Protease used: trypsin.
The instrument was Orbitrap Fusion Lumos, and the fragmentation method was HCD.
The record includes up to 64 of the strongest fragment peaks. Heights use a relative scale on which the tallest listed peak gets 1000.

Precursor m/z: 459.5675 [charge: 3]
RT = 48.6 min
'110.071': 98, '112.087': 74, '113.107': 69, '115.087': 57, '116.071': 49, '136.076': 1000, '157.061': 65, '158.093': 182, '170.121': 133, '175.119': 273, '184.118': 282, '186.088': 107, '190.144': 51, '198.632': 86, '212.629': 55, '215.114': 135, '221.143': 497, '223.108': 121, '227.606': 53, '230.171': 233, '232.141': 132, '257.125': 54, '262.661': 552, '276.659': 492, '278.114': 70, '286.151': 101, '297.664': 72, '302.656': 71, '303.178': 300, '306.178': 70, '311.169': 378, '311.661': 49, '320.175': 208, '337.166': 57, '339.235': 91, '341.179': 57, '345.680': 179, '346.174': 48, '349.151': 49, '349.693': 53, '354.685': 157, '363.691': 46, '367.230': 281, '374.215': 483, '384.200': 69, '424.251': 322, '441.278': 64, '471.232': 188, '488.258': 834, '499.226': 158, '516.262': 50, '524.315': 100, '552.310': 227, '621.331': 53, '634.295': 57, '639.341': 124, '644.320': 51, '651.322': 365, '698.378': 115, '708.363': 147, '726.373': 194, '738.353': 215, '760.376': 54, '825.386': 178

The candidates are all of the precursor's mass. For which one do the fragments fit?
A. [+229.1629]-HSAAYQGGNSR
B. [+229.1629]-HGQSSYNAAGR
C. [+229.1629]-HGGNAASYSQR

Answer B: [+229.1629]-HGQSSYNAAGR. b and y ion matches: 3 for A, 18 for B and 6 for C.

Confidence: confident, 99%
Annotation:
m/z 110.071: immonium H
m/z 112.087: immonium R-NH3
m/z 136.076: immonium Y
m/z 158.093: y1-NH3
m/z 175.119: y1
m/z 184.118: b1 2+
m/z 186.088: int(GQ)
m/z 212.629: b2 2+
m/z 215.114: y2-NH3
m/z 230.171: tag ion
m/z 232.141: y2
m/z 257.125: int(NAA)
m/z 276.659: b3 2+
m/z 278.114: int(YN)
m/z 286.151: y3-NH3
m/z 303.178: y3
m/z 311.169: b4-H2O 2+
m/z 311.661: b4-NH3 2+
m/z 320.175: b4 2+
m/z 339.235: a1
m/z 349.151: int(YNA)
m/z 354.685: b5-H2O 2+
m/z 363.691: b5 2+
m/z 367.230: b1
m/z 374.215: y4
m/z 424.251: b2
m/z 471.232: y5-NH3
m/z 488.258: y5
m/z 524.315: a3
m/z 552.310: b3
m/z 621.331: b4-H2O
m/z 634.295: y6-NH3
m/z 639.341: b4
m/z 651.322: y6
m/z 698.378: a5
m/z 708.363: b5-H2O
m/z 726.373: b5
m/z 738.353: y7
m/z 825.386: y8